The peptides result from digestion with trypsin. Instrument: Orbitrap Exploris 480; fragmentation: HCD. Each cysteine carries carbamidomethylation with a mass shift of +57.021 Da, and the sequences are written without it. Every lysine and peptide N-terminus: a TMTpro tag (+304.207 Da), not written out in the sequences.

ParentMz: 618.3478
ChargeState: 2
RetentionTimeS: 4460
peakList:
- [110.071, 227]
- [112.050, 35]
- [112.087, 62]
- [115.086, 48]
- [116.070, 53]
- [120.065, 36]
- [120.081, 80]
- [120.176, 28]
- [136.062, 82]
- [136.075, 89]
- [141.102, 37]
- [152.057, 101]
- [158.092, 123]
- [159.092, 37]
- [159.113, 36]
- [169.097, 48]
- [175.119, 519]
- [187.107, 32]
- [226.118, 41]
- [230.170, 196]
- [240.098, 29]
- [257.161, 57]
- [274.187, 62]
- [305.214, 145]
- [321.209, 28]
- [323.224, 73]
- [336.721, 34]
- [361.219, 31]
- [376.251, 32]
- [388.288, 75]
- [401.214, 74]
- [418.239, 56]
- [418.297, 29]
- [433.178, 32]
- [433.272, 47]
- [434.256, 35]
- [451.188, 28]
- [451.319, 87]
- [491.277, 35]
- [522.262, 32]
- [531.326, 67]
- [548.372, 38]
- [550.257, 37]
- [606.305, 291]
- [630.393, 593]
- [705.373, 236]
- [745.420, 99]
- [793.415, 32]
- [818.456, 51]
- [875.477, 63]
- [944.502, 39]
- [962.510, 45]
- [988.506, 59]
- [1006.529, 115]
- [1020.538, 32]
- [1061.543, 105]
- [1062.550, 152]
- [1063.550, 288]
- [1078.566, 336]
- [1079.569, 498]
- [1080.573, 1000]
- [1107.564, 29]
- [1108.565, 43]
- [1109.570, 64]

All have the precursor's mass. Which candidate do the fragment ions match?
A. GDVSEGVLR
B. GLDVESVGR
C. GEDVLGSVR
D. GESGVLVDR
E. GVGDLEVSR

Answer: C
b and y ions matched in the spectrum: 1 for A, 3 for B, 13 for C, 3 for D and 3 for E.

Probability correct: 99%
Marked peaks: 112.087 (immonium R-NH3), 158.092 (y1-NH3+), 175.119 (y1+), 257.161 (y2-NH3+), 274.187 (y2+), 305.214 (tag ion), 361.219 (y3+), 401.214 (y4-NH3+), 418.239 (y4+), 491.277 (b2+), 531.326 (y5+), 606.305 (b3+), 630.393 (y6+), 705.373 (b4+), 745.420 (y7+), 818.456 (b5+), 875.477 (b6+), 944.502 (b7-H2O+), 962.510 (b7+)